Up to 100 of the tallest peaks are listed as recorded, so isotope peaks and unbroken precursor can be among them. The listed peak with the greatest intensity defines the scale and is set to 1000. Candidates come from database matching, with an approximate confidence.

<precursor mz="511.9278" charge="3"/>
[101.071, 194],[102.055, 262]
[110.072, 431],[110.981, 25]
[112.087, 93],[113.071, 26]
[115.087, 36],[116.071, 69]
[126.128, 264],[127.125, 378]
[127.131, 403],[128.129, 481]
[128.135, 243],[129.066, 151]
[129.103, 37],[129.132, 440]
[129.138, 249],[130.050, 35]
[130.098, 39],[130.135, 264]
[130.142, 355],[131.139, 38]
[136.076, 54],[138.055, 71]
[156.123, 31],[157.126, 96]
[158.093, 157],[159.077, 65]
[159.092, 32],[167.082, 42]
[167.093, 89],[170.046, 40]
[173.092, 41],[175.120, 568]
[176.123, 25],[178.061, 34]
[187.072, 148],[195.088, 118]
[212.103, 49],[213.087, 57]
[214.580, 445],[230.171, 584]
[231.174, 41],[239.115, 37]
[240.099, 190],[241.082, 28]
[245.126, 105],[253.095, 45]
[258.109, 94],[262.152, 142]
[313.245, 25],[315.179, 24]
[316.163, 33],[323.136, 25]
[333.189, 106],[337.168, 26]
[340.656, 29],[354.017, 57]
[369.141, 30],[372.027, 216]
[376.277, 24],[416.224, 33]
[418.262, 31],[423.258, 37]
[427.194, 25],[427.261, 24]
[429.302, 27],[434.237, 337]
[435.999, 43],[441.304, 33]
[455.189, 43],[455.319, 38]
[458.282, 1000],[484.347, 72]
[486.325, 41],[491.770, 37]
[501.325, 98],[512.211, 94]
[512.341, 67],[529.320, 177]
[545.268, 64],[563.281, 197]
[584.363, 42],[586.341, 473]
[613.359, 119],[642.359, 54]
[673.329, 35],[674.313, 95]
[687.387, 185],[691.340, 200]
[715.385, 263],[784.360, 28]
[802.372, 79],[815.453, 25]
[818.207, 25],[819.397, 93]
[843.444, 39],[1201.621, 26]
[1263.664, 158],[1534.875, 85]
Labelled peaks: 175.120 is y1+ +R | 262.152 is y2+ +S | 333.189 is y3+ +A | 434.237 is y4+ +T | 563.281 is y5+ +E | 691.340 is y6+ +Q | 819.397 is y7+ +Q | 458.282 is b1+ +(tmt)-K(succ) | 529.320 is b2+ +A | 586.341 is b3+ +G | 715.385 is b4+ +E | 843.444 is b5+ +Q | 158.093 is y1-NH3+ | 245.126 is y2-NH3+ | 315.179 is y3-H2O+ | 316.163 is y3-NH3+ | 416.224 is y4-H2O+ | 545.268 is y5-H2O+ | 673.329 is y6-H2O+ | 674.313 is y6-NH3+ | 337.168 is y6-H2O++ | 802.372 is y7-NH3+ | 501.325 is a2+ | 687.387 is a4+ | 815.453 is a5+ | 129.066 is AG internal | 159.077 is AS internal | 173.092 is TA internal | 187.072 is GE internal | 240.099 is EQ-H2O internal | 258.109 is EQ internal | 101.071 is imm(Q) | 102.055 is imm(E) | 112.087 is imm(R-NH3) | 230.171 is cleaved tag | 126.128 is reporter | 127.125 is reporter | 127.131 is reporter | 128.129 is reporter | 128.135 is reporter | 129.132 is reporter | 129.138 is reporter | 130.135 is reporter | 130.142 is reporter | 131.139 is reporter | 176.123 is y1+ isotope | 231.174 is cleaved tag isotope
Shortlist:
- (tmt)-K(succ)AGEQQETASR	90%
Matched intensity: 73%
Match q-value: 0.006
Organism: Homo sapiens

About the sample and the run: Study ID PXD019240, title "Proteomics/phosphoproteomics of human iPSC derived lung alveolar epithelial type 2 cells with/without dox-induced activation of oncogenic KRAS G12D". The sample was obtained from Homo sapiens. Digestion protease: trypsin. MS/MS acquired on Q Exactive HF-X. Where isotope peaks gave a fragment's charge, it was converted to its singly charged m/z.